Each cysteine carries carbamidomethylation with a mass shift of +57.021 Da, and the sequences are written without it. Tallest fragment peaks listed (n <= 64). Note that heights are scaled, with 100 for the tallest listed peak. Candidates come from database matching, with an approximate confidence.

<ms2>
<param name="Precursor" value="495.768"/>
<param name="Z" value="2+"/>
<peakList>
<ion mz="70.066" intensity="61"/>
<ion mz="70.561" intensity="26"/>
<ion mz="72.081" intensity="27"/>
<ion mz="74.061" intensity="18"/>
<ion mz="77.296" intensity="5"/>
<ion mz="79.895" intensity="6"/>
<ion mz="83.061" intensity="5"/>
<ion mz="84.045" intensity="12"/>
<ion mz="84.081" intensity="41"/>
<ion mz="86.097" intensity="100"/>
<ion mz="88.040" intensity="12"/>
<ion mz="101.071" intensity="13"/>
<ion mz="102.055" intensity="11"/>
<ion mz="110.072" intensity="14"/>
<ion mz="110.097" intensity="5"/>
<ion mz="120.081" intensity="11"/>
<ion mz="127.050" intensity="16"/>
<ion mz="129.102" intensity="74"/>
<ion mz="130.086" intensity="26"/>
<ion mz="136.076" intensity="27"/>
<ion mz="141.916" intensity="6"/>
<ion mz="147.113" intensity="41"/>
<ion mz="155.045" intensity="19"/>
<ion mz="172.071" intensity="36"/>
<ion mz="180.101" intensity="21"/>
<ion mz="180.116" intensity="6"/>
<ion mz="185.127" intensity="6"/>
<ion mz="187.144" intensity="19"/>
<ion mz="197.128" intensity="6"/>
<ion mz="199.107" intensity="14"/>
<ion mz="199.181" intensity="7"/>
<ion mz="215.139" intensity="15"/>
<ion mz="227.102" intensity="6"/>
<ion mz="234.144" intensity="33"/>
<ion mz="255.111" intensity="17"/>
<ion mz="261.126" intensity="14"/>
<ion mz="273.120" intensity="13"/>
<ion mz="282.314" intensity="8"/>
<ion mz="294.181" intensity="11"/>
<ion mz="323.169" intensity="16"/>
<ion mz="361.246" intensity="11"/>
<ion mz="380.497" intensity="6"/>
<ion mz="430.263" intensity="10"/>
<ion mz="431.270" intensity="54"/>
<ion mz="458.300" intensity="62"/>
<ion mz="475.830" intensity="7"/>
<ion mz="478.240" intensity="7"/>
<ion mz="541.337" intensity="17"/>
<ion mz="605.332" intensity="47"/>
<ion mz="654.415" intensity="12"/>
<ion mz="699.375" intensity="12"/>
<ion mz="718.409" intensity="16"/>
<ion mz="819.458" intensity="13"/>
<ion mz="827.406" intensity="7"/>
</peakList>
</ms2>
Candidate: GNTLM(ox)PTLK
Assignment confidence: 99%
Modifications: oxidation on M5; Molecular formula: C42H75N11O14S; Theoretical neutral mass: 989.5216 Da; Explained intensity: 63%
Marked peaks:
mz,ion
147.113,y1
361.246,y3
458.300,y4
605.332,y5
718.409,y6
819.458,y7
172.071,b2
273.120,b3
129.102,y1-H2O
130.086,y1-NH3
541.337,y5-CH4SO
654.415,y6-CH4SO
155.045,b2-NH3
255.111,b3-H2O
827.406,b8-NH3
187.144,int. TL-CO
197.128,int. TL-H2O
199.107,int. PT
215.139,int. TL
261.126,int. LM(ox)
70.066,imm P
74.061,imm T
84.081,imm K-NH3
86.097,imm L/I

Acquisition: Sample source (organism): Flavobacterium johnsoniae. Experimental condition: strain: CJ1827 (streptomycin-resistant derivative of ATCC 17061); material: cell lysate; medium: Casitone Yeast Extract (CYE); extract: anti-GFP co-immunoprecipitation after DSSO cross-linking. The enzyme used for digestion was trypsin. The instrument was Q Exactive Plus. Charge deconvolution was applied to those fragments whose charge was readable.